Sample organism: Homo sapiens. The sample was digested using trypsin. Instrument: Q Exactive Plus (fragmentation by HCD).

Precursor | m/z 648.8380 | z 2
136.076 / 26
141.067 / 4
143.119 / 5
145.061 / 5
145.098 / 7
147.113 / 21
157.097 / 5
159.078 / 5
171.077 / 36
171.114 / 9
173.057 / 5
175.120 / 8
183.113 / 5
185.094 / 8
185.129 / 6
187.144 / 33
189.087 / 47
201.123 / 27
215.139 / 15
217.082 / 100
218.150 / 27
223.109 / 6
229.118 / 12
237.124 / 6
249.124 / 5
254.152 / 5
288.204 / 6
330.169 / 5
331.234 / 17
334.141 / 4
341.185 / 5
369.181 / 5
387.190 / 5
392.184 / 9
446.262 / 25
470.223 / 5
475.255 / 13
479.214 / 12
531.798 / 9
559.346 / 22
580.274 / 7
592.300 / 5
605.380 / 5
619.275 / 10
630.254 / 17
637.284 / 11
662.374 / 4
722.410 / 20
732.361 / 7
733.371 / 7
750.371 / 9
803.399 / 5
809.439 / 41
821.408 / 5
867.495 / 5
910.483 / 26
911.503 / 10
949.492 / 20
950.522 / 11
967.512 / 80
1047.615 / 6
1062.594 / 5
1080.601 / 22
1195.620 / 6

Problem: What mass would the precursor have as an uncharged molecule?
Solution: Multiplying (m/z − 1.00728) by 2 gives a neutral mass of 1295.661 Da.

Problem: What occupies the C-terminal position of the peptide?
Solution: Lysine (K)

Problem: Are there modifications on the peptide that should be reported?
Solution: None.

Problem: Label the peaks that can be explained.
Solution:
immonium Y	136.076
internal GT-H2O	141.067
internal LG-CO	143.119
y1	147.113
internal GT	159.078
internal LG	171.114
internal IA	185.129
a2	189.087
y2-NH3	201.123
b2	217.082
y2	218.150
internal DL	229.118
b3	330.169
y3	331.234
b4-H2O	369.181
b4	387.190
internal YLD	392.184
y4	446.262
b5-H2O	470.223
y9-H2O^2	475.255
internal SYLD	479.214
y10-H2O^2	531.798
y5	559.346
y6	722.410
y7	809.439
y8	910.483
y9-H2O	949.492
y9	967.512
y10-H2O	1062.594
y10	1080.601
y11	1195.620

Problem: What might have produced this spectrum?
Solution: {"TDLGTSYLDIAK": "secure"}

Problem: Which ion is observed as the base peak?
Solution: The peak at m/z 217.082 is the ion b2, which here means the first 2 residues (TD), charge 1+.

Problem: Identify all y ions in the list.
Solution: y1, y2, y3, y4, y5, y6, y7, y8, y9, y10 and y11.

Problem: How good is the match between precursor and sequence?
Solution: Computed m/z 648.8377, giving +0.4 ppm error.